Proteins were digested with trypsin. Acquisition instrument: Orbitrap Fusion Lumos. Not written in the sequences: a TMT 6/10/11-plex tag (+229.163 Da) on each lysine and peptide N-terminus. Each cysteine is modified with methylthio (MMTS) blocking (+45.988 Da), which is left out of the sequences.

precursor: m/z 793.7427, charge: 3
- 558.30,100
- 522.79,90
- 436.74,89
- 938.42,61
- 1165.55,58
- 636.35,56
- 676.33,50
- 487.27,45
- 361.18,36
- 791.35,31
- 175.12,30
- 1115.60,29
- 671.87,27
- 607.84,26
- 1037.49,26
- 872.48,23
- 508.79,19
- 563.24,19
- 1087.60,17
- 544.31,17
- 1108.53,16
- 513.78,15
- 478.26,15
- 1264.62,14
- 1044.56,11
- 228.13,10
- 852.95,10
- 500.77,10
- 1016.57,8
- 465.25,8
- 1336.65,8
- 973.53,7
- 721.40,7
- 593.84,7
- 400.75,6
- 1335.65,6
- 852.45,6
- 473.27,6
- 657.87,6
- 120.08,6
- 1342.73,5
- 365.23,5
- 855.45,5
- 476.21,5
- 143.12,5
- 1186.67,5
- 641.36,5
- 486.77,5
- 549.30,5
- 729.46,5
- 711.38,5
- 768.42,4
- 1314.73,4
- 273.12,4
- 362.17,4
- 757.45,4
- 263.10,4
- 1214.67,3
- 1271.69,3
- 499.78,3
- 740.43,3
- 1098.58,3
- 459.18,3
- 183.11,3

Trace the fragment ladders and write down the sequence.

For the precursor at m/z 793.7427 in charge state 3+, the neutral mass is 2378.206 Da.

We read the y series from the C-terminus, starting from water plus a proton (19.018):
y1 175.12: +156.10 = R
y? 361.18: +186.06 = a gap (could be W, or A + D, or E + G, in either order)
y? 476.21: +115.03 = tentatively D
y? 563.24: +87.03 = S
y? 676.33: +113.09 = L/I
y? 791.35: +115.02 = D
y? 938.42: +147.07 = F
y? 1037.49: +99.07 = V
y? 1108.53: +71.04 = A
y? 1165.55: +57.02 = G
y? 1264.62: +99.07 = V
y? 1335.65: +71.03 = A
The last y ion falls 1043.56 short of MH+, which corresponds to an open gap

b ions read from the N-terminal end; the starting point is a proton (1.007):
b? 757.45: +756.44 = an open gap
b? 872.48: +115.03 = D
b? 973.53: +101.05 = T
b? 1044.56: +71.03 = A
b? 1115.60: +71.04 = A
b? 1214.67: +99.07 = V
b? 1271.69: +57.02 = G
b? 1342.73: +71.04 = A

What the steps support is (756.44 Da)DTAAVGAVFDLS(115.03 Da)(186.06 Da)R; they leave the rest open. I and L are not distinguished.

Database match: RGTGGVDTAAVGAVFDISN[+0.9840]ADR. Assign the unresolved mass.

- [+229.1629]-RGTGGV: calculated 756.445, observed 756.44
- N[+0.9840]: calculated 115.027, observed 115.03
- AD: calculated 186.064, observed 186.06
Whole peptide: calculated 2378.203 Da, measured 2378.206.

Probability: 0.99
Fragment annotation: y1 (175.12), y3 (361.18), y4 (476.21), y5 (563.24), y6 (676.33), y7 (791.35), y8 (938.42), y9 (1037.49), y10 (1108.53), y11 (1165.55), y12 (1264.62), y13 (1335.65), b6 (757.45), b7 (872.48), b7(2+) (436.74), b8 (973.53), b8(2+) (487.27), b9 (1044.56), b9(2+) (522.79), b10 (1115.60), b10(2+) (558.30), b11 (1214.67), b11(2+) (607.84), b12 (1271.69), b12(2+) (636.35), b13 (1342.73), b13(2+) (671.87), b14(2+) (721.40), b16(2+) (852.45), y2-NH3 (273.12), y4-NH3 (459.18), b5-NH3 (641.36), b6-NH3 (740.43), b7-NH3 (855.45), b8-H2O(2+) (478.26), b9-H2O(2+) (513.78), b10-NH3 (1098.58), b10-H2O(2+) (549.30), a6 (729.46), a9 (1016.57), a10 (1087.60), a11 (1186.67), a13 (1314.73), internal AVG (228.13), internal FD (263.10), internal VFD (362.17), imm F (120.08), b16(2+) iso1 (852.95), y13 iso1 (1336.65)